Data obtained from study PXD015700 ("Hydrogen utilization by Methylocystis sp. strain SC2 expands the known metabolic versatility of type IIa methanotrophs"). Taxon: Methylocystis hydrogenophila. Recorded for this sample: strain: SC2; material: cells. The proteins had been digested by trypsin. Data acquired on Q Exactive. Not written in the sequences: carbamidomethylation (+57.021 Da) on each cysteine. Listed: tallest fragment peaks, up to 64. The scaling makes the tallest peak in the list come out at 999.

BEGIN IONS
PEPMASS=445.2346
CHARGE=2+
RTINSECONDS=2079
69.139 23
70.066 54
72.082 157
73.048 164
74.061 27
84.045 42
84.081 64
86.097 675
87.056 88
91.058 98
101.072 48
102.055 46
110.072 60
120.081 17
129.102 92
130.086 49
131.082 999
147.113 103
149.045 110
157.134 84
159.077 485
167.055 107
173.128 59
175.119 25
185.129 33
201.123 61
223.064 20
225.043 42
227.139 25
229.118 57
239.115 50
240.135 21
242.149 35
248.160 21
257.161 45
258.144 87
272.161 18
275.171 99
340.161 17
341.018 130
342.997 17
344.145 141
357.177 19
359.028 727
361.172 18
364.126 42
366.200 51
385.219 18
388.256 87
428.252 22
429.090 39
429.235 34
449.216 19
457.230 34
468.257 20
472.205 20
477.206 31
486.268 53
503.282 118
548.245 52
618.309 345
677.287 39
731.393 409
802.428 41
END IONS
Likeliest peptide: SALDDLQK
ID confidence: 99%
Monoisotopic mass: 888.4553 Da
Error: -0.7 ppm
Intensity explained: 64%
Bonds covered: 7 of 7
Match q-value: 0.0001
Protein match: 3-methylmercaptopropionyl-CoA dehydrogenase (EHO51_10630, A0A3G8M7I9)
Neutral mass: 888.455 Da
Stretches of unproven order: none
Identified fragments:
84.045: imm. Q-NH3
84.081: imm. K-NH3
86.097: imm. L/I
101.072: imm. Q
129.102: y(1)-H2O
130.086: y(1)-NH3
131.082: a(2)
147.113: y(1)
157.134: int. AL-CO
159.077: b(2)
185.129: int. AL
201.123: int. LD-CO
229.118: int. LD
242.149: int. LQ
257.161: y(2)-H2O
258.144: y(2)-NH3
272.161: b(3)
275.171: y(2)
344.145: int. LDD
357.177: int. DLQ
366.200: y(6)^2
388.256: y(3)
457.230: int. LDDL
472.205: int. DDLQ
503.282: y(4)
618.309: y(5)
731.393: y(6)
802.428: y(7)